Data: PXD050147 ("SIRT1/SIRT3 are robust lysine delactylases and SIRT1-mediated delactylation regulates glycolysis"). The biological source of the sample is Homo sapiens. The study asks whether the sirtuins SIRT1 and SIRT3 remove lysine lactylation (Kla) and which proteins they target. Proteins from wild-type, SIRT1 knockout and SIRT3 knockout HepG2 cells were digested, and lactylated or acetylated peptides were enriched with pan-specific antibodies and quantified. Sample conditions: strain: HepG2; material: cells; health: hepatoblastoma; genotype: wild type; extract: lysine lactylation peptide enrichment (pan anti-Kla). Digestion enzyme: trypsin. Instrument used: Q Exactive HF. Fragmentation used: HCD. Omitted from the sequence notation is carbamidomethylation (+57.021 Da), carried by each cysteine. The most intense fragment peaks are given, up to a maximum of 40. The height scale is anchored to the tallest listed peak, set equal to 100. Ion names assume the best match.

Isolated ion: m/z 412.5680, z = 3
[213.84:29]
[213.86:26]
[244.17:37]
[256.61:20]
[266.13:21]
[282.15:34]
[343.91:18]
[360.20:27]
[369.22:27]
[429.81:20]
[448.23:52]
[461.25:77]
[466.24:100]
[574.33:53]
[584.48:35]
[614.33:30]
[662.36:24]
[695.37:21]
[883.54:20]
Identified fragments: y3 360.20 | y4 461.25 | y5 574.33 | b2 266.13 | b3 466.24 | b4(2+) 282.15 | b5 662.36 | b3-H2O 448.23
Putative peptide: HQK(lac)PVLTGQR 0.90
Mods: lactylation on K3; Calculated monoisotopic mass: 1234.6782 Da; Precursor mass error: +3.2 ppm; Share of listed intensity explained: 58%; Bonds covered: 6 of 9; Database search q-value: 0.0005